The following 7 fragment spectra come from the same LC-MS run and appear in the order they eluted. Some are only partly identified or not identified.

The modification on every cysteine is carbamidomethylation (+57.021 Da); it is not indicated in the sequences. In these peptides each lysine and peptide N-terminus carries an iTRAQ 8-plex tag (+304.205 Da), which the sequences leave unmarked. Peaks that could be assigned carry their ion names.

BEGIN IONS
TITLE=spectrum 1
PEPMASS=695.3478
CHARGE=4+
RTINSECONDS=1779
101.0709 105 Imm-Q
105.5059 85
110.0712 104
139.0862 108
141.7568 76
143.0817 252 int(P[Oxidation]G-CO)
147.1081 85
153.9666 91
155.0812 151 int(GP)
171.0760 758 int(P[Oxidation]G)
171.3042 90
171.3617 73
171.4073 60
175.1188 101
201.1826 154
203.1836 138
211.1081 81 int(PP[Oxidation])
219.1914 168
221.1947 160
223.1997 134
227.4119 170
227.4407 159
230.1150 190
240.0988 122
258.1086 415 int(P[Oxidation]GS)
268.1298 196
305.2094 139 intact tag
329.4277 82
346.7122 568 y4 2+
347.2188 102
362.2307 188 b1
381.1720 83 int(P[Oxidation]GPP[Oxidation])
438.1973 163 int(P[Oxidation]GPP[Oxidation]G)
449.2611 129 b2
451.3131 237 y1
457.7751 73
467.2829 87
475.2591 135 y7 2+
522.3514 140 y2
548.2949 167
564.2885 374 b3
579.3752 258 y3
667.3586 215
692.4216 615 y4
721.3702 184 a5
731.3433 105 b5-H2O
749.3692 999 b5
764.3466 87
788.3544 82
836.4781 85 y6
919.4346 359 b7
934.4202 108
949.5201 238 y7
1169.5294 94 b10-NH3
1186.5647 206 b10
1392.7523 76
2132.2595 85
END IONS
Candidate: GSDGQP[Oxidation]GPP[Oxidation]GPP[Oxidation]GTAGFP[Oxidation]GSP[Oxidation]GAK, probability 65% / something else, probability 35%

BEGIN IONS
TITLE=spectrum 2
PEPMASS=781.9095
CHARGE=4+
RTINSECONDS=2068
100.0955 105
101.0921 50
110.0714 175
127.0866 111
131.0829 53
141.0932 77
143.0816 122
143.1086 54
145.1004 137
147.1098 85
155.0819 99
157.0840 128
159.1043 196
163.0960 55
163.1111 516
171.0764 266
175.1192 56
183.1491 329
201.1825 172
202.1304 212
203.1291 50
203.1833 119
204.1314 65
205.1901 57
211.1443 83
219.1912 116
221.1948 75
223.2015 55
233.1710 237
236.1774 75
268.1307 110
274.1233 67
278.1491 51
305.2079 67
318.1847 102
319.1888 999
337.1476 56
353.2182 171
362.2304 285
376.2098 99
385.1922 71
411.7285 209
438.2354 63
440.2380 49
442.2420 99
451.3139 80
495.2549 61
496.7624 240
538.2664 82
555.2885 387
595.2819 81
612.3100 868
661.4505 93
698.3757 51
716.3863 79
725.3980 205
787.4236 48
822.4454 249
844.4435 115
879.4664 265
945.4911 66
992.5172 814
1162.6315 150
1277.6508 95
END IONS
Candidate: no peptide assigned

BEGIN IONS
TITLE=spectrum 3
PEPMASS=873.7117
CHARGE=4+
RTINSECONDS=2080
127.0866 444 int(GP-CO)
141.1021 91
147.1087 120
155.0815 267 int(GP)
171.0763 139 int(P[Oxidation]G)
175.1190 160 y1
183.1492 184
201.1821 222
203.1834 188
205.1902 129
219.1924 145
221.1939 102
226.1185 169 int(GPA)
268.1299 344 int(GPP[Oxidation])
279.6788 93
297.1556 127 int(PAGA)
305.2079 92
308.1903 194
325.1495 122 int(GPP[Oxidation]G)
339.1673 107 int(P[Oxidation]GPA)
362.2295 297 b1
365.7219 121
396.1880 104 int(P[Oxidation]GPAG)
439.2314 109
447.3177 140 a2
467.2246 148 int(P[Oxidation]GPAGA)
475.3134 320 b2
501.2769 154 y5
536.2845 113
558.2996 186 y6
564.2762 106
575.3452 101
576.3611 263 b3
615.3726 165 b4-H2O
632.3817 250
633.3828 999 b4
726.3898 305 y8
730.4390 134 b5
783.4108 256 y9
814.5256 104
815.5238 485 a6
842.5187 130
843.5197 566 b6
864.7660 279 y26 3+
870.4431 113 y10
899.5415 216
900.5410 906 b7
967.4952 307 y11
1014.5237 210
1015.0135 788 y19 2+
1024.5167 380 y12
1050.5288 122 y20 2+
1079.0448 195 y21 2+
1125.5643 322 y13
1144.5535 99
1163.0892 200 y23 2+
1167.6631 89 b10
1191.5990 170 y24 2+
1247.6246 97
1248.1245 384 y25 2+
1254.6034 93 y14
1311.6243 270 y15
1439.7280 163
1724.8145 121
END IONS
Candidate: GLTGPIGPP[Oxidation]GPAGAP[Oxidation]GDKGETGPSGPAGPTGAR, probability 70% / something else, probability 30%

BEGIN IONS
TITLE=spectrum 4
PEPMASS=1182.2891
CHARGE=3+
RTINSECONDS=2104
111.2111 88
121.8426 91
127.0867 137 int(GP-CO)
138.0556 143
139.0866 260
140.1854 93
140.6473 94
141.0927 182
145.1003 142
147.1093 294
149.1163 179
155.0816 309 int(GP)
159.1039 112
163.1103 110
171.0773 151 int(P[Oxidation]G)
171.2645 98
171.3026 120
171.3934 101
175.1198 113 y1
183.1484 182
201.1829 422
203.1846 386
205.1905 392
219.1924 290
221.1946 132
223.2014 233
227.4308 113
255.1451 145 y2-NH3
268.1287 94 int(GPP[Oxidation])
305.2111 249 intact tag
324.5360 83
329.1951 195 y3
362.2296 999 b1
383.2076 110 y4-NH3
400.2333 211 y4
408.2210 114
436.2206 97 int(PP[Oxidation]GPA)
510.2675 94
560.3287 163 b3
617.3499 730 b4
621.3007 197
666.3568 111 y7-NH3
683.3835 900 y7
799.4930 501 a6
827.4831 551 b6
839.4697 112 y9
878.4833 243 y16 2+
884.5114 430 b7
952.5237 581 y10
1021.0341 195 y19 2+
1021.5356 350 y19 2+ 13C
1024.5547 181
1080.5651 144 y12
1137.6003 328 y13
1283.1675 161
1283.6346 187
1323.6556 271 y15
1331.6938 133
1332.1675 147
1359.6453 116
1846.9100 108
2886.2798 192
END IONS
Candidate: GPTGPIGPP[Oxidation]GPAGQP[Oxidation]GDKGEGGAP[Oxidation]GVP[Oxidation]GIAGPR, probability 65% / something else, probability 35%

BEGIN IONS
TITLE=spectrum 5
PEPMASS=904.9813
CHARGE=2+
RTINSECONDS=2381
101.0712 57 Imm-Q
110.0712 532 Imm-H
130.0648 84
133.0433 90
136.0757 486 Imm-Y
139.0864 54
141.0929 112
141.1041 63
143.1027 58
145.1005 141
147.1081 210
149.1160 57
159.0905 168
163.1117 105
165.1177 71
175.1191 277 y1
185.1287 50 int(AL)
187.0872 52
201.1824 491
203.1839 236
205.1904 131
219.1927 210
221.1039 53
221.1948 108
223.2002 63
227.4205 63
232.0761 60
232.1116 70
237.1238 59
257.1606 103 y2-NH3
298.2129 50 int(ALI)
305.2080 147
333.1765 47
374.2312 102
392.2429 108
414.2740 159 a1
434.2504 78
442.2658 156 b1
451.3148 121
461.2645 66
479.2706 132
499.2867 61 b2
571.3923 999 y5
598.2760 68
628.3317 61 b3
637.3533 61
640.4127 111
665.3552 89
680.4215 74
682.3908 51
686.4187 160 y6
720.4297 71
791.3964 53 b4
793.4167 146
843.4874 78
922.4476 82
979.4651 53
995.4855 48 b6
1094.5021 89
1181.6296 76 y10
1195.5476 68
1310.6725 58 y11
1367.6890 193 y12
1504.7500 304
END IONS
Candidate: HGEYGFQN[Deamidated]ALIVR, probability 99%

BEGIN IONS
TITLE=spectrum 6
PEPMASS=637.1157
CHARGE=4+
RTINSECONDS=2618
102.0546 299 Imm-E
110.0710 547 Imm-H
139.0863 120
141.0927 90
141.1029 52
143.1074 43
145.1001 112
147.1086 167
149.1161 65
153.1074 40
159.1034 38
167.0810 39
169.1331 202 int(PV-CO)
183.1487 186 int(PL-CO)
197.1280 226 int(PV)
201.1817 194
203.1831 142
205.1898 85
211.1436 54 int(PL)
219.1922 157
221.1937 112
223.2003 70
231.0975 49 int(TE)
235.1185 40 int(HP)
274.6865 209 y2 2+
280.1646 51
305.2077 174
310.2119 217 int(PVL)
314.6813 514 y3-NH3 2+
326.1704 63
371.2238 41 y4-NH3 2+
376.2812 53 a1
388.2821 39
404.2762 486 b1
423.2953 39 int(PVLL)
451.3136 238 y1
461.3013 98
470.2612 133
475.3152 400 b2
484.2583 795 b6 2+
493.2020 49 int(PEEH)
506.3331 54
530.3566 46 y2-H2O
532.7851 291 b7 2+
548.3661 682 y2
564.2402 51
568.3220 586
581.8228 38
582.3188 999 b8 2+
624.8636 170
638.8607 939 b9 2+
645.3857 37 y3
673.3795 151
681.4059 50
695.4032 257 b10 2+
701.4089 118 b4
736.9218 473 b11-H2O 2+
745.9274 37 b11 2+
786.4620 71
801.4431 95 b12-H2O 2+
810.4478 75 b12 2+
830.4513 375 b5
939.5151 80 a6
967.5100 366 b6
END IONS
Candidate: VAPEEHPVLLTEAPLN[Ammonia-loss]PK, probability 70% / something else, probability 30%

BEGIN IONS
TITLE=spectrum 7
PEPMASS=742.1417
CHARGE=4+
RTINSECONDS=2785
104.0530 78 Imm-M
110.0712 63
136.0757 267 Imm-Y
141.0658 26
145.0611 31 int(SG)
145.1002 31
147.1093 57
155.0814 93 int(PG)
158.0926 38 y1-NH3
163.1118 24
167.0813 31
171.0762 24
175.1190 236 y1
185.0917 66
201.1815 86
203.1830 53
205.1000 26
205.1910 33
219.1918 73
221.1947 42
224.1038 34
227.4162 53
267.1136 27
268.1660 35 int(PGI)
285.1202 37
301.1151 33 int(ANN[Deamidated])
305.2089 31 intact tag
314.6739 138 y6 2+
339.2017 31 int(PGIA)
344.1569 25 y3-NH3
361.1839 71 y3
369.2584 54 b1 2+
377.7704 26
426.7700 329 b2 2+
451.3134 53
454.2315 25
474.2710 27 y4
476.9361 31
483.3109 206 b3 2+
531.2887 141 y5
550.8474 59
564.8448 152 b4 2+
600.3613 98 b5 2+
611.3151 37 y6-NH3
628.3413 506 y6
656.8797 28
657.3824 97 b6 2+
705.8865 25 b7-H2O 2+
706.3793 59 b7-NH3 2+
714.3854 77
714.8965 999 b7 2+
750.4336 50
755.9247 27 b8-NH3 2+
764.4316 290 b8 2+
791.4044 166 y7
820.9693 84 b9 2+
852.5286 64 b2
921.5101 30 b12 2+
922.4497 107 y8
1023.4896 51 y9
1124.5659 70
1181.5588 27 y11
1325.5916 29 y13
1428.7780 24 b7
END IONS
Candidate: KDLYANN[Deamidated]VLSGGTTMYPGIADR, probability 95%

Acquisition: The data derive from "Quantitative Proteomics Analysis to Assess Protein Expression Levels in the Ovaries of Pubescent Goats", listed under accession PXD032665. In terms of species, the sample is from Capra hircus. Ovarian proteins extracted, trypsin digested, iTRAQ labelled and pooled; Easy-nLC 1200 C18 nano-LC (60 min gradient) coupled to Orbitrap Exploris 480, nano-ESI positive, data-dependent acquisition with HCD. Conditions of this sample: strain: Anhui white goat; material: ovary; itraq mix: prepubertal and pubertal ovaries. Protease: trypsin.